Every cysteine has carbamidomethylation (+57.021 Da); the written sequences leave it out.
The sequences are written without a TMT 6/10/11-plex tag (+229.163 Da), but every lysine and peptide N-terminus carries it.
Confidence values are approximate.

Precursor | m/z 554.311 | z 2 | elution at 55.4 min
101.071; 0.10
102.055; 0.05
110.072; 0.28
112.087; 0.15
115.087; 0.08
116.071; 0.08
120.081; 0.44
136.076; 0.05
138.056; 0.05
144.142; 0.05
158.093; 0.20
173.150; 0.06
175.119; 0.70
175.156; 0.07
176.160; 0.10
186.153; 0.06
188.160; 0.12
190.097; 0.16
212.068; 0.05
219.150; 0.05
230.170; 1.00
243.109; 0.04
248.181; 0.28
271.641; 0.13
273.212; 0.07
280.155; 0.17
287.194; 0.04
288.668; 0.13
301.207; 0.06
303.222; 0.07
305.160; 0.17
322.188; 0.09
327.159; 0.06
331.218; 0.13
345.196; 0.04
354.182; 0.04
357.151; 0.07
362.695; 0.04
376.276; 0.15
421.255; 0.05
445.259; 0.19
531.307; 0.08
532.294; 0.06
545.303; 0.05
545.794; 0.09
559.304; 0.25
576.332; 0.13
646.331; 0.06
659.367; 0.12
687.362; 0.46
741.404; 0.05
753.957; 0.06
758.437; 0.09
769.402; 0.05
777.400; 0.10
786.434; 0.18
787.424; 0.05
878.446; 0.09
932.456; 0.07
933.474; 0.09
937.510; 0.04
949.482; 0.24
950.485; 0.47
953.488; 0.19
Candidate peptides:
#1 TNNQVFR, probability 99%
Mods: only the fixed ones; Formula: C45[13C]4H79N14[15N]O14; Share of listed intensity explained: 54%; Cleavages seen: 6 of 6; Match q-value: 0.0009; Species: Canis lupus; Order not shown by the fragments: none
Matched peaks: 101.071 -> Imm-Q, 112.087 -> Imm-R-NH3, 120.081 -> Imm-F, 158.093 -> y1-NH3, 175.119 -> y1, 230.170 -> whole tag, 303.222 -> a1, 305.160 -> y2-NH3, 322.188 -> y2, 331.218 -> b1, 357.151 -> int. NNQ, 421.255 -> y3, 445.259 -> b2, 531.307 -> a3, 545.303 -> precursor-H2O^2, 545.794 -> precursor-NH3^2, 559.304 -> b3, 646.331 -> y5-NH3, 659.367 -> a4, 687.362 -> b4, 758.437 -> a5, 769.402 -> b5-NH3, 777.400 -> y6, 786.434 -> b5

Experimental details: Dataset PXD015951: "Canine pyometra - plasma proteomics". Taxonomy: Canis lupus familiaris. Recorded for this sample: material: blood plasma. Enzyme: trypsin. For these measurements the instrument was Q Exactive Plus.